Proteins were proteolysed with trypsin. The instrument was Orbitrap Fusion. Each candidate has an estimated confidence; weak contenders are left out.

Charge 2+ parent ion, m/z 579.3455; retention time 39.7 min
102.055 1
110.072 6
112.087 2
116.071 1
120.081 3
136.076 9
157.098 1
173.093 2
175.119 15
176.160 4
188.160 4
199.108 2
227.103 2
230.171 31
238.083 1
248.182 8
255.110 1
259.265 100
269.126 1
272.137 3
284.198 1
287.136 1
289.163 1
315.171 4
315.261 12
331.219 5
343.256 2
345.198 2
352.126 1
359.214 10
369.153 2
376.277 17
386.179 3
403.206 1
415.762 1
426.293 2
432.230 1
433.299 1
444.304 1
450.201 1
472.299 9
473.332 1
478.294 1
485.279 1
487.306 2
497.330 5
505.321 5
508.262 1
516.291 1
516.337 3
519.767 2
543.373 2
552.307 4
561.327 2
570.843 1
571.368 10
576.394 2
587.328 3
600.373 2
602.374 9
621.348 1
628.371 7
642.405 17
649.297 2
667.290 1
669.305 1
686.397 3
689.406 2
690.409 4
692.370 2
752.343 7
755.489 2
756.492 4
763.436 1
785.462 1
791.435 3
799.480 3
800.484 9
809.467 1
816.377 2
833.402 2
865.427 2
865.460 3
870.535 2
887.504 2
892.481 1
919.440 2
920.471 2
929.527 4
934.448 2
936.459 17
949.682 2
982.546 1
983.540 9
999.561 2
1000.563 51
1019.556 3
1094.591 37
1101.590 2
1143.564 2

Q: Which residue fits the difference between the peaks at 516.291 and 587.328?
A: Gap 71.037: alanine (A), residue mass 71.037.

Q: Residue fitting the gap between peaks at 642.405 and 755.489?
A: They sit 113.084 apart, and that matches leucine or isoleucine (L/I) (residue mass 113.084).

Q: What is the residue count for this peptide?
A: 8 amino acid residues.

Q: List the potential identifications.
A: (tmt)-ELVAINNR (high)

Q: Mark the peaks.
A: y1 (175.119), y2 (289.163), y3 (403.206), y4 (516.291), y5 (587.328), y6 (686.397), y7 (799.480), b1 (359.214), b2 (472.299), b3 (571.368), b4 (642.405), b5 (755.489), y2-NH3 (272.137), y3-NH3 (386.179), a1 (331.219), a2 (444.304), a3 (543.373), imm E (102.055), imm R-NH3 (112.087), cleaved tag (230.171)

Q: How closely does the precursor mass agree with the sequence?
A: Calc. m/z 579.3456, error -0.2 ppm.

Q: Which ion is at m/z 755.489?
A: The m/z 755.489 peak is b5, meaning the first 5 residues (ELVAI), charge 1+.

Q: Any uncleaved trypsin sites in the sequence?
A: Zero.